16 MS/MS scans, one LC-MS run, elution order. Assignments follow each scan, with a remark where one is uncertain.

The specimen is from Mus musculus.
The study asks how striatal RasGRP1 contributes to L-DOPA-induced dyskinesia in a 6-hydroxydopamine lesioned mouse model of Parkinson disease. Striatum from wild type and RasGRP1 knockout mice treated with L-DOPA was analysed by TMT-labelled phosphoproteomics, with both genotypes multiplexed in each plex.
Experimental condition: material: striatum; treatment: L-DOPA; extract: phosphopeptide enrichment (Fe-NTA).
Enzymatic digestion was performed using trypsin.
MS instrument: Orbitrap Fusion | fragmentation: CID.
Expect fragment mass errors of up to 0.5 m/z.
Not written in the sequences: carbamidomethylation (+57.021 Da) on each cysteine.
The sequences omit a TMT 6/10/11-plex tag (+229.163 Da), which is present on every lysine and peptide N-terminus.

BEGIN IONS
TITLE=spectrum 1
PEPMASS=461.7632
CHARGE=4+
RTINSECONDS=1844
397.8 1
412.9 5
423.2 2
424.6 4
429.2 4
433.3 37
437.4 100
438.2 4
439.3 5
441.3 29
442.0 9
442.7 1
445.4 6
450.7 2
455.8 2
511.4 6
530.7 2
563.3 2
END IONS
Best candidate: none found

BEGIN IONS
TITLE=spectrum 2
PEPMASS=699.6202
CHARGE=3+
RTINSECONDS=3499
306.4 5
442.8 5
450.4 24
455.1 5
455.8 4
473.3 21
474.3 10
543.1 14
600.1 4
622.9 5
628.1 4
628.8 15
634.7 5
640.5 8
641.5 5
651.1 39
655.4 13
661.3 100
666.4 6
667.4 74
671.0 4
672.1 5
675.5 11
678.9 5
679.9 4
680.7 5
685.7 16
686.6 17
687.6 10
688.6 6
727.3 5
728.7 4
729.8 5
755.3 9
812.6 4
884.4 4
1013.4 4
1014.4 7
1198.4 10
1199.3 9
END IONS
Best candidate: GDDAS(ph)EEGQN(deam)GSS(ph)PK
Conf.: 0.70
Other possibilities: nothing close
Identified fragments:
parent-H3PO4³⁺: 667.4
y6²⁺: 450.4
y2: 473.3
y5-H3PO4: 686.6
b11²⁺: 685.7
y8²⁺: 543.1
b9: 1198.4
b9 iso1: 1199.3
b5 or y11²⁺: 755.3
y3: 640.5
y10-H3PO4²⁺: 622.9
y10²⁺: 672.1
b7: 1013.4
b6: 884.4

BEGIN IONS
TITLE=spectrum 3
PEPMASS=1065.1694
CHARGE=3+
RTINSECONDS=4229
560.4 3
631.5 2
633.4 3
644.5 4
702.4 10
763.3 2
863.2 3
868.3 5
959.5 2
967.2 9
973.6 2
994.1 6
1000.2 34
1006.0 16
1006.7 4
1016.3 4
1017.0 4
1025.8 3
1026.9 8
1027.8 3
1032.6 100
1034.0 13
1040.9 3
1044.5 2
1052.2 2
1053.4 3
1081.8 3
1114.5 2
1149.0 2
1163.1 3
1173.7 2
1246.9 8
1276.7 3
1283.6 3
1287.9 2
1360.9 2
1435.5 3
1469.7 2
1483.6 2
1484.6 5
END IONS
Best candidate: ENSAAPS(ph)PGRPQS(ph)AS(ph)PAKEEQK
Conf.: 0.98
Other possibilities: nothing close
Identified fragments:
parent-H3PO4³⁺: 1032.6
b5: 702.4
y17²⁺: 1246.9
y7²⁺: 644.5
y14-H3PO4²⁺: 1017.0
y3: 633.4
b10: 1276.7
y7: 1287.9
b21-H3PO4²⁺: 1360.9
b4: 631.5

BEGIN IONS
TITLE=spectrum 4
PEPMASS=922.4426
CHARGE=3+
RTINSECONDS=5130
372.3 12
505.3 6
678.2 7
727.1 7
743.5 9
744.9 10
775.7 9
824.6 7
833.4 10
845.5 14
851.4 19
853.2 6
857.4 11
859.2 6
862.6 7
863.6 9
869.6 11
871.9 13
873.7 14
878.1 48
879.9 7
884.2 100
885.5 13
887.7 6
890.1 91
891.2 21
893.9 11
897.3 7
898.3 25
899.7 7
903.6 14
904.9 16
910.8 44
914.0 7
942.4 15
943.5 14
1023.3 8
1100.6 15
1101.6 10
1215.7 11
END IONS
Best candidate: S(ph)KSPASTS(ph)SVN(deam)GTPGSQLSTPR
Conf.: 0.60
Other possibilities: nothing close
Identified fragments:
parent-H3PO4³⁺: 890.1
y11: 1100.6
y9: 942.4
y8: 845.5
b13-H2O²⁺: 903.6
b3-H3PO4²⁺: 372.3
y12: 1215.7
b11²⁺: 833.4
y11 iso1: 1101.6
b3-H3PO4: 743.5
b13-H3PO4²⁺: 863.6
b10-H3PO4²⁺: 727.1
y19-H3PO4²⁺: 914.0
b5²⁺: 505.3

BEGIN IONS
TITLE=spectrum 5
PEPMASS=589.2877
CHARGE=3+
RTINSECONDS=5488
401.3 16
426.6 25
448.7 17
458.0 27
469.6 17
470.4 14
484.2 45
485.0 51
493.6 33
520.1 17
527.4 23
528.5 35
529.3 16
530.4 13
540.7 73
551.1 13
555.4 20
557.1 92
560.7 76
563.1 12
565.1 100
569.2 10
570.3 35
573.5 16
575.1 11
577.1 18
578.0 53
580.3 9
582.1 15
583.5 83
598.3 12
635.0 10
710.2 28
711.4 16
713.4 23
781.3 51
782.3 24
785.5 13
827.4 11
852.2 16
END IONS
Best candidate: PVTWNSAAQT(ph)PER
Conf.: 0.99
Other possibilities: nothing close
Identified fragments:
parent-H3PO4³⁺: 557.1
parent-H2O³⁺: 583.5
y6: 781.3
y4-H3PO4 or b7-H2O²⁺: 484.2
b7²⁺: 493.6
y5: 710.2
b6²⁺: 458.0
y6 iso1: 782.3
b4: 713.4
b3 or y9²⁺: 527.4
y3: 401.3
y7: 852.2
y4: 582.1
b5: 827.4

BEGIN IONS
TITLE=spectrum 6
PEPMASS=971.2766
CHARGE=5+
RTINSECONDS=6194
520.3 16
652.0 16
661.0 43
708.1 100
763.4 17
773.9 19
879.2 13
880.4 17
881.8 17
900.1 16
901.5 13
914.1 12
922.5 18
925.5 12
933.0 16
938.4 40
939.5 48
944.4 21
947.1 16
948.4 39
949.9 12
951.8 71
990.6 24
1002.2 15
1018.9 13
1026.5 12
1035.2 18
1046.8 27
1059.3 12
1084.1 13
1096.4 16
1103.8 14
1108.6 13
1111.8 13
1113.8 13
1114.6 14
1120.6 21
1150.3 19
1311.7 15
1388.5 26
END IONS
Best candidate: NIEKPTGTDPAGRDS(ph)PIQSCQDLTPVSHSQSETQMGSK via the M+1 peak
Conf.: 0.30
Other possibilities: NIEKPTGTDPAGRDSPIQSCQDLT(ph)PVSHSQSETQMGSK via the M+1 peak (0.10)
Identified fragments (first sequence):
b9²⁺: 708.1
parent-H3PO4⁵⁺: 951.8
b15-H3PO4³⁺: 661.0
b15-H3PO4²⁺: 990.6
y6: 880.4
y8: 1096.4
y3: 520.3
y10: 1311.7

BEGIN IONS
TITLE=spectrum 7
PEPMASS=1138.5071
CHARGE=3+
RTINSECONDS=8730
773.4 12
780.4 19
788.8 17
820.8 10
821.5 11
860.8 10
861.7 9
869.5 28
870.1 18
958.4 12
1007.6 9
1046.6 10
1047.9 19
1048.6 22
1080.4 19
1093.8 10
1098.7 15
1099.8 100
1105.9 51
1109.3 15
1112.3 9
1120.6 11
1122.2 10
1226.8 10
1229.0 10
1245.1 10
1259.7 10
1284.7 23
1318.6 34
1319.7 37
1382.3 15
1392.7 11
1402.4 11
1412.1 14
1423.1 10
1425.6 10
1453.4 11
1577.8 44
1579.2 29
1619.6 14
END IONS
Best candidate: SLTEMSSDFGHSS(ph)PPPQPPSMNSLSSENR via the M+1 peak
Conf.: 0.65
Other possibilities: SLTEMSSDFGHS(ph)SPPPQPPSMNSLSSENR via the M+1 peak (0.20)
Identified fragments (first sequence):
parent-H3PO4³⁺: 1105.9
b13-H3PO4: 1577.8
y12: 1318.6
y16²⁺: 869.5
b10: 1284.7
b8: 1080.4
b17²⁺ or b18-H3PO4²⁺: 1047.9
b28²⁺: 1619.6
b5-H2O: 773.4
y26-H3PO4²⁺: 1392.7
y15²⁺: 820.8
y20²⁺: 1093.8
b21-H2O²⁺: 1245.1

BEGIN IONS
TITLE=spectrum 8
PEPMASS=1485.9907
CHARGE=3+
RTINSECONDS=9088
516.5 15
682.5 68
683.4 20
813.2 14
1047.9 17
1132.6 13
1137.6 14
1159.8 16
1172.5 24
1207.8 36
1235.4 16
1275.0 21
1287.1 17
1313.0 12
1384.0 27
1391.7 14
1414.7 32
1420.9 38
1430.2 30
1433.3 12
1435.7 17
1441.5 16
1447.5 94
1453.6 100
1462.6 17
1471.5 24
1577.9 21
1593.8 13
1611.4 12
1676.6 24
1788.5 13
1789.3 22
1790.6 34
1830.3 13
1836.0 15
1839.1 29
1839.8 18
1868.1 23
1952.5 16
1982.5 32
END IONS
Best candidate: ASQPSPPAQEAGYSTLAQSYT(ph)PDHPSELPEEPSS(ph)PQER via the M+1 peak
Conf.: 0.25
Other possibilities: ASQPSPPAQEAGYSTLAQSYTPDHPS(ph)ELPEEPSS(ph)PQER via the M+1 peak (0.10); ASQPS(ph)PPAQEAGYSTLAQSYTPDHPSELPEEPSS(ph)PQER via the M+1 peak (0.05)
Identified fragments (first sequence):
b5-H2O: 682.5
y20-H3PO4²⁺: 1172.5
y25²⁺: 1471.5
b17-H2O: 1868.1
y25-H2O²⁺: 1462.6
y10: 1235.4
y10-H3PO4: 1137.6
b31²⁺: 1788.5
b20²⁺: 1132.6
y32²⁺: 1830.3

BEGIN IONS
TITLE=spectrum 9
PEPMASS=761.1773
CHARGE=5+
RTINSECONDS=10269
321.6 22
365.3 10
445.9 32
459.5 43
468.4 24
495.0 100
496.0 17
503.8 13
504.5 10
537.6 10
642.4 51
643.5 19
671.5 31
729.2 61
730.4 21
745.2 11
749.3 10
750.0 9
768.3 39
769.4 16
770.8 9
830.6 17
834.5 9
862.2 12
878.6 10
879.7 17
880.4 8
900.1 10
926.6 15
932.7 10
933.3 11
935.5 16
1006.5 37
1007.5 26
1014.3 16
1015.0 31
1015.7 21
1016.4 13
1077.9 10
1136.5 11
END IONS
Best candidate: SSPGLYTAPVQDSLQPTAVS(ph)PTYSSDISPVSPSR via the M+1 peak
Conf.: 0.35
Other possibilities: SSPGLYTAPVQDSLQPTAVSPTYSS(ph)DISPVSPSR via the M+1 peak (0.20); SSPGLYTAPVQDSLQPTAVSPTYS(ph)SDISPVSPSR via the M+1 peak (0.15); SSPGLYTAPVQDSLQPTAVSPT(ph)YSSDISPVSPSR via the M+1 peak (0.05)
Identified fragments (first sequence):
y7: 729.2
y6: 642.4
b8: 1006.5
y4: 445.9
b5: 671.5
b8 iso1: 1007.5
b7²⁺: 468.4
y7 iso1: 730.4
y6 iso1: 643.5
b7: 935.5
y7²⁺: 365.3
b6: 834.5

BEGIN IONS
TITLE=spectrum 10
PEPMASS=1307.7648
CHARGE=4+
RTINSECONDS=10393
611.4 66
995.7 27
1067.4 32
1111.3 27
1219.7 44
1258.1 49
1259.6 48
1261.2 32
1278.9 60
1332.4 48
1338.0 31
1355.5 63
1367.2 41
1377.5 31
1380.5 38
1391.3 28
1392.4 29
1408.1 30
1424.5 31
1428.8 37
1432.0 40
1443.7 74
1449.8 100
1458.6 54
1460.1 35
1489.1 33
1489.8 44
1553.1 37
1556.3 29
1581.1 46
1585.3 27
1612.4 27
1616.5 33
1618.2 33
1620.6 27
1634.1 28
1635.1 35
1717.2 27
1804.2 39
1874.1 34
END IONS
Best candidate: unidentified

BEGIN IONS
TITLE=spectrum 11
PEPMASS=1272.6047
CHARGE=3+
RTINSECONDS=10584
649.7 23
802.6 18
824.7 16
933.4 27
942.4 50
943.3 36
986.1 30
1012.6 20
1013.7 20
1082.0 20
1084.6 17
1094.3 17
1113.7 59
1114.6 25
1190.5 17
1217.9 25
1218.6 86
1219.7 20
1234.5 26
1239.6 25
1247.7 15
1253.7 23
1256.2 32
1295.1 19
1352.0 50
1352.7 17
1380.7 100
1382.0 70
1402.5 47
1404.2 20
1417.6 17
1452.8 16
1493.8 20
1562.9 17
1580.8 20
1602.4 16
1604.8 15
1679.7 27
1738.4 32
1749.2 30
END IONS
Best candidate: GPSPLVTMTPAVPAVT(ph)PVDEESSDGEPDQEAVQR via the M+1 peak
Conf.: 0.40
Other possibilities: GPSPLVTMTPAVPAVTPVDEES(ph)SDGEPDQEAVQR via the M+1 peak (0.10); GPSPLVTMTPAVPAVTPVDEESS(ph)DGEPDQEAVQR via the M+1 peak (0.10)
Identified fragments (first sequence):
b12: 1380.7
b9: 1113.7
y8: 942.4
y25²⁺: 1352.0
y26²⁺: 1402.5
y8 iso1: 943.3
b9 iso1: 1114.6
parent-H3PO4³⁺: 1239.6
y22²⁺: 1217.9
a11: 1253.7
b8: 1012.6
b24-H3PO4²⁺: 1295.1
y19²⁺: 1084.6
b21-H2O²⁺: 1190.5
a12: 1352.7
y13: 1417.6
b15²⁺: 824.7

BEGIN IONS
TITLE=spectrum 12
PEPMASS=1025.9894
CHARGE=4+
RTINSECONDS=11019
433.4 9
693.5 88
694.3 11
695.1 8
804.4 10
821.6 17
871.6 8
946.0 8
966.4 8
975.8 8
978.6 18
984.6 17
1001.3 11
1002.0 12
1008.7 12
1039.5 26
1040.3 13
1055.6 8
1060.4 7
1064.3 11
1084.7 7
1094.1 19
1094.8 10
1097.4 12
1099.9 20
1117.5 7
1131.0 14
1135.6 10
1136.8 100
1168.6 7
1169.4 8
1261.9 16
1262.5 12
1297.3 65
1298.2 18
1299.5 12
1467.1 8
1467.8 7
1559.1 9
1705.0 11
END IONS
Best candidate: EHMMDGVTTRTFCGT(ph)PDYIAPEIIAYQPYGK via the M+1 peak
Conf.: 0.60
Other possibilities: EHMMDGVTTRTFCGTPDY(ph)IAPEIIAYQPYGK via the M+1 peak (0.15); EHMMDGVTTRT(ph)FCGTPDYIAPEIIAYQPYGK via the M+1 peak (0.10)
Identified fragments (first sequence):
b27³⁺: 1136.8
y4: 693.5
b20²⁺: 1297.3
b26³⁺: 1094.1
b23³⁺: 978.6
y5: 821.6
y6: 984.6
b19²⁺: 1261.9
b15-H2O²⁺: 1008.7
y4 iso1: 694.3
b25²⁺: 1559.1
y2: 433.4
b23²⁺: 1467.1
y7: 1055.6
y6-H2O: 966.4
y8: 1168.6

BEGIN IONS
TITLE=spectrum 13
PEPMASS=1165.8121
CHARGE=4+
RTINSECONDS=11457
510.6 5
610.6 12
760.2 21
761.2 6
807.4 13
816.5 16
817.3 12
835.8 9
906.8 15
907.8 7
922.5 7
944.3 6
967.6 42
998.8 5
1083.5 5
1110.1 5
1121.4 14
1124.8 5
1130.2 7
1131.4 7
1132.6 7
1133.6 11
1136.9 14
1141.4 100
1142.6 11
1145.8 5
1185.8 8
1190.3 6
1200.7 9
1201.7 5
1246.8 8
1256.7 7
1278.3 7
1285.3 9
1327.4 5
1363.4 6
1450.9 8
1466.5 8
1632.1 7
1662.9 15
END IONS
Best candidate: VKEFGISPSDIPFSQGGGSRPDLS(ph)PSYDYDDFSPSITR via the M+1 peak
Conf.: 0.60
Other possibilities: VKEFGISPSDIPFSQGGGS(ph)RPDLSPSYDYDDFSPSITR via the M+1 peak (0.10); VKEFGISPSDIPFSQGGGSRPDLSPS(ph)YDYDDFSPSITR via the M+1 peak (0.05); VKEFGISPSDIPFS(ph)QGGGSRPDLSPSYDYDDFSPSITR via the M+1 peak (0.05)
Identified fragments (first sequence):
parent-H3PO4⁴⁺: 1141.4
b24-H3PO4³⁺: 967.6
b10²⁺: 760.2
b11²⁺: 816.5
b22³⁺: 906.8
y14: 1662.9
b28-H3PO4³⁺: 1121.4
y7: 807.4
b7²⁺: 610.6
y10: 1200.7
y23²⁺ or b31³⁺: 1285.3
b20³⁺: 835.8
b30³⁺: 1246.8
b11: 1632.1
b6: 1132.6
y8: 922.5
y22²⁺: 1256.7
y10 iso1: 1201.7
b5²⁺: 510.6

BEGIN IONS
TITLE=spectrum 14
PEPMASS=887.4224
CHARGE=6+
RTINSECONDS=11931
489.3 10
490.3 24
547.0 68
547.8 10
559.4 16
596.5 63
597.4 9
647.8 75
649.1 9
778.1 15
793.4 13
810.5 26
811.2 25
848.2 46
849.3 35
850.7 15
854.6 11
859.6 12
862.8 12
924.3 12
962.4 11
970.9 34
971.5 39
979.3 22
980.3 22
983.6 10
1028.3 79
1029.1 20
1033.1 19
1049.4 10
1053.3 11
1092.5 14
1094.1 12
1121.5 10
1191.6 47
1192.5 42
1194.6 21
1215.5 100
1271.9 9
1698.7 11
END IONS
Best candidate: SESGEEMLVPFQDAPVEVEENTELPDYLPEDES(ph)PTKEQDK via the M+2 peak
Conf.: 0.55
Other possibilities: SESGEEMLVPFQDAPVEVEENTELPDYLPEDES(ph)PTKEQ(deam)DK via the M+1 peak (0.20); SESGEEMLVPFQDAPVEVEEN(deam)TELPDYLPEDES(ph)PTKEQDK via the M+1 peak (0.05); SESGEEMLVPFQDAPVEVEENTELPDYLPEDESPT(ph)KEQDK via the M+2 peak (0.05)
Identified fragments (first sequence):
y16²⁺: 1215.5
b8²⁺: 547.0
b9²⁺: 596.5
b9: 1191.6
b6: 848.2
b9 iso1: 1192.5
y12²⁺: 970.9
b7²⁺: 490.3
b7: 979.3
b8: 1092.5
y17²⁺: 1271.9

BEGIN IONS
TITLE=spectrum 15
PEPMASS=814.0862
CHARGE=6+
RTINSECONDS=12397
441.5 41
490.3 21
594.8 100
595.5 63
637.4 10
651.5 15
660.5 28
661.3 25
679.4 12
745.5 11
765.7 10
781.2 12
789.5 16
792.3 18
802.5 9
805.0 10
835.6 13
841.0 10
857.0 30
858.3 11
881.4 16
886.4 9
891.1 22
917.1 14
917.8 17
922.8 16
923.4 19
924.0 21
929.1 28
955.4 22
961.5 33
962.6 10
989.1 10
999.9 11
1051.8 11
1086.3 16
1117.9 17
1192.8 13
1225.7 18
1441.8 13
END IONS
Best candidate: SQQQKPEEEAVSSSQS(ph)PTATEIPGPLGSGLMPPLPFFNK via the M+1 peak
Conf.: 0.50
Other possibilities: SQQQKPEEEAVSSS(ph)QSPTATEIPGPLGSGLMPPLPFFNK via the M+1 peak (0.10); SQQQKPEEEAVSSSQSPTAT(ph)EIPGPLGSGLMPPLPFFNK via the M+1 peak (0.05); SQQQKPEEEAVSS(ph)SQSPTATEIPGPLGSGLMPPLPFFNK via the M+1 peak (0.05)
Identified fragments (first sequence):
y8²⁺: 594.8
y5²⁺: 441.5
b11²⁺: 857.0
y9²⁺: 660.5
y2: 490.3
y5: 881.4
b16-H3PO4²⁺: 1086.3
y15²⁺: 922.8
y11²⁺: 745.5
y17²⁺: 999.9
b15²⁺: 1051.8
y3: 637.4

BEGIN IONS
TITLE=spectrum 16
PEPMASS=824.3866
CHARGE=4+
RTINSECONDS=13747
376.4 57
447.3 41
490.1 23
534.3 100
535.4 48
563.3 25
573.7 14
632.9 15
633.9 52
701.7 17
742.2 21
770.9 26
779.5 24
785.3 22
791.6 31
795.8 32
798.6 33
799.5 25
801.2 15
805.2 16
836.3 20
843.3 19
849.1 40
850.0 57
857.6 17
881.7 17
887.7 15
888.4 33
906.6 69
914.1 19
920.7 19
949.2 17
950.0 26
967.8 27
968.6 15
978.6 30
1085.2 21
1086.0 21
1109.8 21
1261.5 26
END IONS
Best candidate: ES(ph)ETFSDSS(ph)PIEIIDEFPTFVSAK via the M+1 peak
Conf.: 0.20
Other possibilities: ESETFS(ph)DSS(ph)PIEIIDEFPTFVSAK via the M+1 peak (0.15); ESETFSDS(ph)S(ph)PIEIIDEFPTFVSAK via the M+1 peak (0.15); ESET(ph)FSDSS(ph)PIEIIDEFPTFVSAK via the M+1 peak (0.10)
Identified fragments (first sequence):
y3: 534.3
b13²⁺: 906.6
y1: 376.4
b12²⁺: 850.0
y3 iso1: 535.4
y2: 447.3
y12²⁺: 798.6
y7: 978.6
b9-H3PO4: 1261.5
y8²⁺: 563.3
y7²⁺: 490.1
y11²⁺: 742.2
b17-H3PO4²⁺: 1109.8
b16²⁺: 1085.2
b14-H3PO4²⁺: 914.1
y6: 881.7
b13-H3PO4²⁺: 857.6
b12-H3PO4²⁺: 801.2